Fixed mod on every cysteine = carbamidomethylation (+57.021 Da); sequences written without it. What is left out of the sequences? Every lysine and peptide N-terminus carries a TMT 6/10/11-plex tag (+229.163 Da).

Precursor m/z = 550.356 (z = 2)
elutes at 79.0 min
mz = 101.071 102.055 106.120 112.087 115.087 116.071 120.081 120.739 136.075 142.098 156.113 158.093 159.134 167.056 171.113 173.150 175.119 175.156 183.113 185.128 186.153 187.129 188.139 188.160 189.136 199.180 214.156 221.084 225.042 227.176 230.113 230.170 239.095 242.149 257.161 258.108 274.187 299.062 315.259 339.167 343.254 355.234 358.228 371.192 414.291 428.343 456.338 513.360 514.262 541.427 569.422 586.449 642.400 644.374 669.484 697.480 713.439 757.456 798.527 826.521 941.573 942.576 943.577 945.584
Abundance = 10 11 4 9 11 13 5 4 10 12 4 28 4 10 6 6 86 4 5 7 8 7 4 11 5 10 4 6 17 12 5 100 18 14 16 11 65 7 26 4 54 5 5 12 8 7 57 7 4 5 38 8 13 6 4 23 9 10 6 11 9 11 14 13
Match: LAVEALVR (tentative, 55%); LLQEIVR (speculative, 35%)
Another sequence also explains some of the peaks.
Neutral mass: 1098.697 Da
What each peak is (top candidate):
102.055: imm. E
112.087: imm. R-NH3
158.093: y1-NH3
175.119: y1
230.170: intact tag
257.161: y2-NH3
274.187: y2
315.259: a1
343.254: b1
371.192: internal AVEA
414.291: b2
513.360: b3
642.400: b4
713.439: b5
757.456: y7
798.527: a6
826.521: b6

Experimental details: Sample from Homo sapiens. Recorded for this sample: strain: HEK293; material: cell lysate; treatment: anti-myc co-immunoprecipitation (PMP22 bait); extract: anti-myc immunoprecipitate; method: TMT 6-plex, MudPIT LC-MS/MS. The proteins were cleaved with trypsin. Precursor fragmentation: HCD.